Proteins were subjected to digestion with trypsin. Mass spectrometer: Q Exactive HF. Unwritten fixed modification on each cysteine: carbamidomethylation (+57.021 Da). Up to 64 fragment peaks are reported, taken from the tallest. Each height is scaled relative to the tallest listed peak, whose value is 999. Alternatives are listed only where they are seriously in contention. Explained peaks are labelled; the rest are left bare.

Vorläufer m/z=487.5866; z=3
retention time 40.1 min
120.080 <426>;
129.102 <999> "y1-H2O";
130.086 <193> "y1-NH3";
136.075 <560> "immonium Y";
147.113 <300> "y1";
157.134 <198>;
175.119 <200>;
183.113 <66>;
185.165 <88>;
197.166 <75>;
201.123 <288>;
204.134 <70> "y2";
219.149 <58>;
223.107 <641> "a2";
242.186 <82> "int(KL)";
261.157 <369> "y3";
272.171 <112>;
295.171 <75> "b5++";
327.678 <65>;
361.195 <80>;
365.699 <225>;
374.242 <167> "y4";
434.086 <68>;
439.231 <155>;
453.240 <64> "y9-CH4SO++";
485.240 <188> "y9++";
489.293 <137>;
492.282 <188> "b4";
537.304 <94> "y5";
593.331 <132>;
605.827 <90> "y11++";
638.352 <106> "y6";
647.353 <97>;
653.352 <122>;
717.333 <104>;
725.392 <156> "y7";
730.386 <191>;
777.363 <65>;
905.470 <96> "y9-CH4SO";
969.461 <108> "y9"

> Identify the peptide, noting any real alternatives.
SYKLPM[Oxidation]STYIGGK
Confidence in the match: near certain
Runners-up: n/a

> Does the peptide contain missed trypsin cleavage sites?
Count: 1. Location: after K3.